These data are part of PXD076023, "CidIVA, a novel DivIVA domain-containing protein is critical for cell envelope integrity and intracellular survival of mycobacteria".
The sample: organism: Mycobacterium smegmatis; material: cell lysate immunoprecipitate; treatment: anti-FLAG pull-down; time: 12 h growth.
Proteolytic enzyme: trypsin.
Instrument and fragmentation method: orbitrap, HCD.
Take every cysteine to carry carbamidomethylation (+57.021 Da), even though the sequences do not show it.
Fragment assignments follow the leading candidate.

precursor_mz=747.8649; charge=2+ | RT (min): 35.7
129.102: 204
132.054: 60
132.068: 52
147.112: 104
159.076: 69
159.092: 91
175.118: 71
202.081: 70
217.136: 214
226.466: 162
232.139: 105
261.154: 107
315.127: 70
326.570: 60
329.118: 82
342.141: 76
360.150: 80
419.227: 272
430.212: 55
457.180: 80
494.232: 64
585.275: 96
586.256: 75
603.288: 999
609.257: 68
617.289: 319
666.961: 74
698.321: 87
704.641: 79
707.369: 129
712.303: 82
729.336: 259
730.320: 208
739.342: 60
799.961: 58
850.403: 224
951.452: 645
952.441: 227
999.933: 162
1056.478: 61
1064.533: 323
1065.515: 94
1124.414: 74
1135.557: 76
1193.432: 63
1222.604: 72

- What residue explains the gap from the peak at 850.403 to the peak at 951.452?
  Here the gap is 101.049, a match for threonine (T) with its residue mass of 101.048.

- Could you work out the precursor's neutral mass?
  Applying (m/z − 1.00728) × 2 yields 1493.715 Da.

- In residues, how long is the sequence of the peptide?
  15 residues in total.

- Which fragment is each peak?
  159.08 [b2] | 175.12 [y1] | 202.08 [internal SN] | 232.14 [y2] | 342.14 [b4-H2O] | 360.15 [b4] | 494.23 [y4] | 603.29 [y12-NH3²⁺] | 609.26 [y5] | 739.34 [precursor-NH3²⁺] | 850.40 [y8] | 951.45 [y9] | 1064.53 [y10] | 1135.56 [y11] | 1222.60 [y12]

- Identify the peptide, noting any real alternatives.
  * ASNSAITGAIDFDGR (prob. 99%)

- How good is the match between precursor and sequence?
  Expected m/z 747.8628; deviation +2.8 ppm.

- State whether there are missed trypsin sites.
  The peptide contains none.

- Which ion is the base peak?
  For m/z 603.288, the assignment is y12-NH3²⁺: the last 12 residues (SAITGAIDFDGR), charge 2+ after loss of ammonia.

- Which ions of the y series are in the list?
  y1, y2, y4, y5, y8, y9, y10, y11 and y12.